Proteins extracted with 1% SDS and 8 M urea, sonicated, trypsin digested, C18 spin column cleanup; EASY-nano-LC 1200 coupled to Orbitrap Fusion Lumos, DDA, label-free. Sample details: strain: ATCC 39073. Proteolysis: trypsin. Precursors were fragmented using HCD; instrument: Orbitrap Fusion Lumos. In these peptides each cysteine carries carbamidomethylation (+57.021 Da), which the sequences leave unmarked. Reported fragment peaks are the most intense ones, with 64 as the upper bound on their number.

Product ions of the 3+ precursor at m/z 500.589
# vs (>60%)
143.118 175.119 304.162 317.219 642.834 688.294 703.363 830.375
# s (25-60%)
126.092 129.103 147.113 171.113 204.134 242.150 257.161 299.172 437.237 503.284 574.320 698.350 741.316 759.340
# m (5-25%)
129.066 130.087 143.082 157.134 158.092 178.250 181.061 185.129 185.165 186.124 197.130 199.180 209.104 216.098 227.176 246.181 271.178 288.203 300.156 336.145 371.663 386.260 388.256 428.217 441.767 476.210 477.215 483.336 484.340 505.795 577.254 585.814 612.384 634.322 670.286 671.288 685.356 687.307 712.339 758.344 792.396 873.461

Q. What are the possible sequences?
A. SQNCQNRPLINR - confident, 99%

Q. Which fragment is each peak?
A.
| m/z | ion |
|---|---|
| 158.092 | y1-NH3 |
| 175.119 | y1 |
| 216.098 | b2 |
| 441.767 | y7 2+ |
| 505.795 | y8 2+ |
| 585.814 | y9 2+ |
| 612.384 | y5 |
| 634.322 | y10-NH3 2+ |
| 642.834 | y10 2+ |
| 698.350 | y11-NH3 2+ |

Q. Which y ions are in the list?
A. y1, y5, y7, y8, y9 and y10.

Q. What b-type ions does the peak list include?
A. b2.